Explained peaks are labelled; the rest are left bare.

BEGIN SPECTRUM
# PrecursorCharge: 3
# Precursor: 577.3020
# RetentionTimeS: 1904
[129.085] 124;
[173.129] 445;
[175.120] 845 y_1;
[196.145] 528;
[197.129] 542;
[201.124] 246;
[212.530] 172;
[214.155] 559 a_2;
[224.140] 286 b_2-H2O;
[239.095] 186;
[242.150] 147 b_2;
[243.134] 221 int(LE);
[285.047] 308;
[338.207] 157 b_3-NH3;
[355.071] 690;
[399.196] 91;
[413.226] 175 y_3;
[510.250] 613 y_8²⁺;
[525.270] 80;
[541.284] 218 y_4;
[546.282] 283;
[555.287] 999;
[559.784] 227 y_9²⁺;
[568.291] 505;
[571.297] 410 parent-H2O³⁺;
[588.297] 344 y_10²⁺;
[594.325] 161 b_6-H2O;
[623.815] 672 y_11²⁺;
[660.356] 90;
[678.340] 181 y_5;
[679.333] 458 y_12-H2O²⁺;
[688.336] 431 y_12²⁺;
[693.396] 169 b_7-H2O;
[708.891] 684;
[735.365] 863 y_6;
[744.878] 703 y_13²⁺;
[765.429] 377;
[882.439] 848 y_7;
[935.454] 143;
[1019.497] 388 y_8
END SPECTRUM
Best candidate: QLLEAGVHFGHQTHR
Reliability: firm
Monoisotopic mass: 1728.8808 Da; Explained intensity: 58%; Cleavages seen: 12 of 14; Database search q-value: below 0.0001; From protein: Small ribosomal subunit protein uS2 (rpsB, Q57CX7); Position in protein: 10-24; Precursor neutral mass: 1728.884 Da; Order taken from the database: Q1-L2, T13-H14

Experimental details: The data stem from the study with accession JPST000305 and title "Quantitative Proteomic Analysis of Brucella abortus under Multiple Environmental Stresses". The sample was prepared from Brucella abortus. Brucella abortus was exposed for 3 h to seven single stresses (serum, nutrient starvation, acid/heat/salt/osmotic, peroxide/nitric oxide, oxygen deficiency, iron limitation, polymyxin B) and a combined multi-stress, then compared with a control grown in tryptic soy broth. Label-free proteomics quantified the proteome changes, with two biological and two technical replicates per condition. Sample details: strain: 104-M; material: cells. Cleaved with trypsin. The spectra were recorded on Q Exactive.